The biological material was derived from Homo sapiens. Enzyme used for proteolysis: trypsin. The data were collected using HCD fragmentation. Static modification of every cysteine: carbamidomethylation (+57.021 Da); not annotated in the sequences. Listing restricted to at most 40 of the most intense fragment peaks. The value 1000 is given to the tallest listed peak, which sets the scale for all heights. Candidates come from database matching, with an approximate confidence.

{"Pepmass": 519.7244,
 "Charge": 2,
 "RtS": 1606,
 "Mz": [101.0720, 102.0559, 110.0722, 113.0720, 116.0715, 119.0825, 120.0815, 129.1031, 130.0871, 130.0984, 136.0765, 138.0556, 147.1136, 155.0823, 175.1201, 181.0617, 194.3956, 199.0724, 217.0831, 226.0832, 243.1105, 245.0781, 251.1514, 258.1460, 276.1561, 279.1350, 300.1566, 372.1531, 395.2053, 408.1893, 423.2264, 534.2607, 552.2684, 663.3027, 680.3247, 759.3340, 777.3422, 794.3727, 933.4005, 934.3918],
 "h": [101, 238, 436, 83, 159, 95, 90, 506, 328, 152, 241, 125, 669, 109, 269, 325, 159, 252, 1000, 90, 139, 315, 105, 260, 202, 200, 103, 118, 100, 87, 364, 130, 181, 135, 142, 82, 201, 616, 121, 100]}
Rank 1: DENQEFQ(deam)K (99%)
Chemical formula: C43H63N11O19 | Precursor mass error: +3.9 ppm | Bond coverage: 6 of 7 | From protein: Guanylate-binding protein 6 (GBP6, Q6ZN66) | Precursor neutral mass: 1037.434 Da
Peak labels: 147.11 = y1; 276.16 = y2; 423.23 = y3; 552.27 = y4; 680.32 = y5; 794.37 = y6; 245.08 = b2; 129.10 = y1-H2O; 130.09 = y1-NH3; 258.15 = y2-H2O; 534.26 = y4-H2O; 663.30 = y5-NH3; 777.34 = y6-NH3; 217.08 = a2; 243.11 = int(NQ); 372.15 = int(ENQ); 101.07 = Q immonium; 102.06 = E immonium; 120.08 = F immonium